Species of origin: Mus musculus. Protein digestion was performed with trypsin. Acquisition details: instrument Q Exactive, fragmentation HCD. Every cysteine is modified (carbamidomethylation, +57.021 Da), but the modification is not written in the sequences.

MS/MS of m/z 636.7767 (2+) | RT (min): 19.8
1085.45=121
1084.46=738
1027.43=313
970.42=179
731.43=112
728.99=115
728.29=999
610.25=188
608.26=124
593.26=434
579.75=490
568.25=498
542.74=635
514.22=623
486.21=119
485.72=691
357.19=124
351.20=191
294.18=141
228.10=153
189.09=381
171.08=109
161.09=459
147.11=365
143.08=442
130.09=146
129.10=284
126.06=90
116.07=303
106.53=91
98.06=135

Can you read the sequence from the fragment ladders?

Converting the precursor at m/z 636.7767 (2+) to neutral mass gives 1271.539 Da.

y series, read from the C-terminus, beginning at water plus a proton (19.018):
y1 147.11: +128.09 = K
y2 294.18: +147.07 = F
y3 351.20: +57.02 = G
y5 568.25: +217.05 = a gap (could be C(+57.02) + G, in either order)
y6 728.29: +160.04 = C(+57.02)
y? 970.42: +242.13 = a gap (could be E + L/I, or K + N, in either order)
y? 1084.46: +114.04 = perhaps N, or G + G
Spacing between the final y ion and MH+: 188.09 = a gap (could be S + T, in either order)

So far the sequence reads [188.09 Da][114.04 Da][242.13 Da]C[217.05 Da]GFK, with masses in place of the unread parts.

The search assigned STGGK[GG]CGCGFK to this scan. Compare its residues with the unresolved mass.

The gap of 188.09 is ST, calculated 188.080.
The gap of 114.04 is GG, calculated 114.043.
The gap of 242.13 is K[GG], calculated 242.138.
The gap of 217.05 is GC[Carbamidomethyl], calculated 217.052.
Peptide mass: 1271.539 Da (calculated).

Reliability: 99%
Assignments: {"y1": 147.11, "y2": 294.18, "y3": 351.20, "y5": 568.25, "y6": 728.29, "y7": 970.42, "y7++": 485.72, "y8++": 514.22, "y9": 1084.46, "y9++": 542.74, "y10++": 593.26, "b2": 189.09, "y1-H2O": 129.10, "y1-NH3": 130.09, "b2-H2O": 171.08, "b3-H2O": 228.10, "a2": 161.09, "int(GGK[GG])": 357.19}